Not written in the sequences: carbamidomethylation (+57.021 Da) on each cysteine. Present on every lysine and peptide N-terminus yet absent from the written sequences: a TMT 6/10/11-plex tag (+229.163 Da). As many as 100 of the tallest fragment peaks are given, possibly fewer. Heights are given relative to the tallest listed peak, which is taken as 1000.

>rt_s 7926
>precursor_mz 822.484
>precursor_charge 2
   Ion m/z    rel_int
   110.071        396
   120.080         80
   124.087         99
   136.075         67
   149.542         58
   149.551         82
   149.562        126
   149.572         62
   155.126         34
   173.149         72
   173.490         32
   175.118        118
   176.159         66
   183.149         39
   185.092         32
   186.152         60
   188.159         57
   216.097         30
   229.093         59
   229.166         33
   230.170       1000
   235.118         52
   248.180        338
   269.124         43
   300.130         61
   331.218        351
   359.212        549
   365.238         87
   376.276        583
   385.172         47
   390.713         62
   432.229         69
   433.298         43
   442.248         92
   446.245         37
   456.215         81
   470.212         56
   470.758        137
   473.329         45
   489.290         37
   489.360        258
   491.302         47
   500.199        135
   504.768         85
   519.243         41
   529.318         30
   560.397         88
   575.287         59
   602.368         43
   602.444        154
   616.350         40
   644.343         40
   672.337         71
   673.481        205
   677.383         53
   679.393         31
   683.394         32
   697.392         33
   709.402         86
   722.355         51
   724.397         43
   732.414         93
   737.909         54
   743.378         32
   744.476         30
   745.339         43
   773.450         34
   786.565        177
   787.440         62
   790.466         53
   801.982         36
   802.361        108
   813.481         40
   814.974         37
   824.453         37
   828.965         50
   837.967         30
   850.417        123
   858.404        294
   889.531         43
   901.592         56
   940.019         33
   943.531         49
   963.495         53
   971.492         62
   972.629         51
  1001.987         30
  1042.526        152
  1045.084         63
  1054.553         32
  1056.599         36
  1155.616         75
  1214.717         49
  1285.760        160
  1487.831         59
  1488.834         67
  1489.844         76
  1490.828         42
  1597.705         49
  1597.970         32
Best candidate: EPSEADIALLK, 0.99
Theoretical neutral mass: 1642.9547 Da
Bond coverage: 8 of 10
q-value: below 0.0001
Observed mass: 1642.953 Da
Order not fixed by the main ion series: P2-E4
Peak assignments: y1 at 376.276, y2 at 489.360, y3 at 602.444, y4 at 673.481, y5 at 786.565, y6 at 901.592, y7 at 972.629, y10 at 1285.760, b1 at 359.212, b4 at 672.337, b5 at 743.378, b6 at 858.404, b7 at 971.492, b8 at 1042.526, b9 at 1155.616, a1 at 331.218, a4 at 644.343, precursor-H2O(2+) at 813.481, internal-PSEA at 385.172, internal-PSEAD at 500.199, cleaved tag at 230.170

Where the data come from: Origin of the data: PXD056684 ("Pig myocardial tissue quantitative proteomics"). The sample derives from Sus scrofa domesticus. Sample conditions: strain: Large White; material: myocardial tissue. Proteins were digested with trypsin. Acquisition details: instrument Orbitrap Fusion, fragmentation HCD.